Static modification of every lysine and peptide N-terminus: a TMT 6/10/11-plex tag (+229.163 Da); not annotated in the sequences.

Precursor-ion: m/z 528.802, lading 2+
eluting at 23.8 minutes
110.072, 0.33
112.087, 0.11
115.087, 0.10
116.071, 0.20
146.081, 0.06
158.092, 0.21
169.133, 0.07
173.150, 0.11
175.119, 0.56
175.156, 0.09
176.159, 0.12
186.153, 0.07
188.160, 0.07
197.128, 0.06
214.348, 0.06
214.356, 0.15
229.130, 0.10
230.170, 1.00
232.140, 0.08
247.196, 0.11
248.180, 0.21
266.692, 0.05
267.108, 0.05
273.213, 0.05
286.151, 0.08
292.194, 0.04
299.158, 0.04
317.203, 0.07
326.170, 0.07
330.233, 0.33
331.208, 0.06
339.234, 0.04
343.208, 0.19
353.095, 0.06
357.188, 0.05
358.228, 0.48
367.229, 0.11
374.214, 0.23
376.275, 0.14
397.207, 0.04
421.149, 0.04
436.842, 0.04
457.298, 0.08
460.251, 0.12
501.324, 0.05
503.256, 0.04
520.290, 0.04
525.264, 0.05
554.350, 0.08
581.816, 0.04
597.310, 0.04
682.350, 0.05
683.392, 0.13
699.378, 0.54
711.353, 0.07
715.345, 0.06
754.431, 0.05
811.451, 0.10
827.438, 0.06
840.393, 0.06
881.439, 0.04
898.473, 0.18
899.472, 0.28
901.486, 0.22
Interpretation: QPVEAGAR (confident, 99%)
Bonds covered: 6 of 7 | Protein: Obscurin (OBSCN, A0A9L0SKN7) | Species: Equus caballus | Observed mass: 1055.589 Da | Order taken from the database: P2-V3
Marked peaks: {"112.087": "imm. R-NH3", "158.092": "y1-NH3", "175.119": "y1", "229.130": "y2-NH3", "230.170": "intact tag", "286.151": "y3-NH3", "326.170": "int. PVE", "330.233": "a1", "357.188": "y4-NH3", "358.228": "b1", "374.214": "y4", "397.207": "int. PVEA", "503.256": "y5", "520.290": "prec-NH3++", "525.264": "int. PVEAGA", "554.350": "b3", "682.350": "y7-NH3", "683.392": "b4", "699.378": "y7", "754.431": "b5", "811.451": "b6"}

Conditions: The sample was prepared from Equus caballus. Proteins were cut into peptides with trypsin. Note that the instrument was Q Exactive HF.